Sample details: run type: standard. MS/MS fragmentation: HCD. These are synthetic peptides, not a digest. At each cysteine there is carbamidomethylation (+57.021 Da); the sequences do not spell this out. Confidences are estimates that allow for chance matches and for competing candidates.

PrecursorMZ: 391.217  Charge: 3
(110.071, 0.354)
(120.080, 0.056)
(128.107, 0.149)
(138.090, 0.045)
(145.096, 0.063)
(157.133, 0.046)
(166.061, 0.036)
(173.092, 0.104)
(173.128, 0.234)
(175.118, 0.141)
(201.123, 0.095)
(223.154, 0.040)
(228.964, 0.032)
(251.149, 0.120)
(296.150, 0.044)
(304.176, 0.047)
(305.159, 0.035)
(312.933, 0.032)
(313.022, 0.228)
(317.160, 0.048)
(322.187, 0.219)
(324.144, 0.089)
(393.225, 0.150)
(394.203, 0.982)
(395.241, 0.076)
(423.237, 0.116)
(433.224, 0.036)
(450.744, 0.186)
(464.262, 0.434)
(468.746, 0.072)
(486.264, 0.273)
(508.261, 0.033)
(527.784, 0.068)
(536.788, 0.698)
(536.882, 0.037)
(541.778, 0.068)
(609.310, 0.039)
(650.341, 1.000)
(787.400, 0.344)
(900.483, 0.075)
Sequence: VTALHWAAFR
Est. probability: 99%
Modifications: none
Formula: C56H82N16O12
Explained intensity: 87%
Marked peaks:
m/z 110.071: imm H
m/z 120.080: imm F
m/z 145.096: internal-TA-28
m/z 173.092: internal-TA
m/z 173.128: a(2)
m/z 175.118: y(1)
m/z 201.123: b(2)
m/z 223.154: internal-LH-28
m/z 251.149: internal-LH
m/z 296.150: internal-HW-28
m/z 304.176: y(2)-18
m/z 305.159: y(2)-17
m/z 317.160: y(5)-17^2
m/z 322.187: y(2)
m/z 324.144: internal-HW
m/z 393.225: y(3)
m/z 394.203: y(6)^2
m/z 423.237: internal-TALH
m/z 450.744: y(7)^2
m/z 464.262: y(4)
m/z 486.264: y(8)^2
m/z 527.784: y(9)-18^2
m/z 536.788: y(9)^2
m/z 650.341: y(5)
m/z 787.400: y(6)
m/z 900.483: y(7)